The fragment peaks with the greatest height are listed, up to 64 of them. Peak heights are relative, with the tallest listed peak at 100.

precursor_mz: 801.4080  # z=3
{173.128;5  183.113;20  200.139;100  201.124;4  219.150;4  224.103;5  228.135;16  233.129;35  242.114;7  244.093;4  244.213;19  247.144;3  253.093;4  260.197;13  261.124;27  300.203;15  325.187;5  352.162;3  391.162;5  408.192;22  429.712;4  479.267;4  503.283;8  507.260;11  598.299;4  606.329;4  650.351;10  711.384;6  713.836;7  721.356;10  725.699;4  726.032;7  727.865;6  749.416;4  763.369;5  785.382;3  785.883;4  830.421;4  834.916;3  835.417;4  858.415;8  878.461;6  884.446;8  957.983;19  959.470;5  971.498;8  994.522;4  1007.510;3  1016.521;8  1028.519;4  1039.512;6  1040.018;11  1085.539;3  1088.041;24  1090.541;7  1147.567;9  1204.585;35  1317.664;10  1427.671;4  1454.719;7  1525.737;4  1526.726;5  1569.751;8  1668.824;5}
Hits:
1. NLPYFVVDHLGGPDEVFNEIK	99%
PTMs: none; Elemental formula: C112H164N26O33; Mass error: +2.8 ppm; Explained intensity: 75%; Bonds covered: 16 of 20; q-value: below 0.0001; From protein: Adenylate kinase (AK, O96907); Protein positions: 164-184
Annotation:
{173.128;5 [?]  183.113;20 [?]  200.139;100 [a2]  201.124;4 [?]  219.150;4 [int FV-CO]  224.103;5 [?]  228.135;16 [b2]  233.129;35 [int PY-CO]  242.114;7 [?]  244.093;4 [int NE]  244.213;19 [?]  247.144;3 [int FV]  253.093;4 [int DH]  260.197;13 [y2]  261.124;27 [int PY]  300.203;15 [?]  325.187;5 [b3]  352.162;3 [int VDH]  391.162;5 [int FNE]  408.192;22 [int PYF]  429.712;4 [?]  479.267;4 [?]  503.283;8 [y4]  507.260;11 [int PYFV]  598.299;4 [?]  606.329;4 [int PYFVV]  650.351;10 [y5]  711.384;6 [?]  713.836;7 [?]  721.356;10 [int PYFVVD]  725.699;4 [y19³⁺]  726.032;7 [y19³⁺ M+1]  727.865;6 [y13²⁺]  749.416;4 [y6]  763.369;5 [?]  785.382;3 [y14²⁺]  785.883;4 [y14²⁺ M+1]  830.421;4 [?]  834.916;3 [y15²⁺]  835.417;4 [y15²⁺ M+1]  858.415;8 [?]  878.461;6 [y7]  884.446;8 [y16²⁺]  957.983;19 [y17²⁺]  959.470;5 [?]  971.498;8 [?]  994.522;4 [?]  1007.510;3 [?]  1016.521;8 [?]  1028.519;4 [?]  1039.512;6 [y18²⁺]  1040.018;11 [y18²⁺ M+1]  1085.539;3 [b9]  1088.041;24 [y19²⁺]  1090.541;7 [y9]  1147.567;9 [y10]  1204.585;35 [y11]  1317.664;10 [y12]  1427.671;4 [?]  1454.719;7 [y13]  1525.737;4 [?]  1526.726;5 [?]  1569.751;8 [y14]  1668.824;5 [y15]}

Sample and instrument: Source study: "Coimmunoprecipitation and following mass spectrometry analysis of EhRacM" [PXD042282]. Sample origin: Entamoeba histolytica HM-1:IMSS. Experimental condition: strain: HM-1:IMSS; material: trophozoites; genotype: HA-EhRacM overexpression; treatment: DSP crosslinking; medium: BIS medium; extract: anti-HA co-immunoprecipitation eluate. enzyme=trypsin. Run on Orbitrap Fusion Lumos.